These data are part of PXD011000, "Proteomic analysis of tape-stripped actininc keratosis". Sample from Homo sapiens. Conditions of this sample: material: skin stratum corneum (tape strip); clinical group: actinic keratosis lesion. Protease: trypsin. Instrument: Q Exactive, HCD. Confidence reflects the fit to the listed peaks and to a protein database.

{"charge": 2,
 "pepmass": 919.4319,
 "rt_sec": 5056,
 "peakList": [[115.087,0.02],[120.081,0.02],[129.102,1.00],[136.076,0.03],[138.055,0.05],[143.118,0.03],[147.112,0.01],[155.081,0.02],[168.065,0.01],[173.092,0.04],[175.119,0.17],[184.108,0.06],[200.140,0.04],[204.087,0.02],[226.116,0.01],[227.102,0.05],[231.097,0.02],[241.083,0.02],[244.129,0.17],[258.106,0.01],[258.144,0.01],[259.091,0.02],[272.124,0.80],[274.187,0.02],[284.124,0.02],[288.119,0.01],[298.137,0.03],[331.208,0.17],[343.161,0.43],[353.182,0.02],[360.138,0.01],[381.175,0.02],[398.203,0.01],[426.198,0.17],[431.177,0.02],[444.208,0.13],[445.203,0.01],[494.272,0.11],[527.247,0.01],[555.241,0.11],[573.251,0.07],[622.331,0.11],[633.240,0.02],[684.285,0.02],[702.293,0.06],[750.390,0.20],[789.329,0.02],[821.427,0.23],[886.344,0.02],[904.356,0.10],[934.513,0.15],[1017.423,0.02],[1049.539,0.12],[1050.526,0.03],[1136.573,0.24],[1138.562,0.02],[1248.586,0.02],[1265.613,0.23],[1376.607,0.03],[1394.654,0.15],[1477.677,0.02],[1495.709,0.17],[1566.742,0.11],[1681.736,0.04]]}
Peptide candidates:
  [Carbamidomethyl]-VDATEESDLAQQYGVR, 70%
  anything else, 30%
Observed mass: 1836.849 Da
Fragment assignments: a1+ (129.102), b2+ (272.124), b3+ (343.161), y10+ (1136.573), y7+ (821.427), y11+ (1265.613), y6+ (750.390), y1+ (175.119), a2+ (244.129), y13+ (1495.709), b4-H2O+ (426.198), y3+ (331.208), y12+ (1394.654), y8+ (934.513), b4+ (444.208), y9+ (1049.539), y14+ (1566.742), b5-H2O+ (555.241), y4+ (494.272), y5+ (622.331), b8+ (904.356), b5+ (573.251), b6+ (702.293), internal AT (173.092), imm Y (136.076), b6-H2O+ (684.285), internal EE (259.091), internal TE (231.097), b7+ (789.329), y11-NH3+ (1248.586), b8-H2O+ (886.344), y2+ (274.187), internal EE-H2O (241.083), internal ATEE (431.177), internal AT-H2O (155.081), internal TEE (360.138), internal DAT (288.119)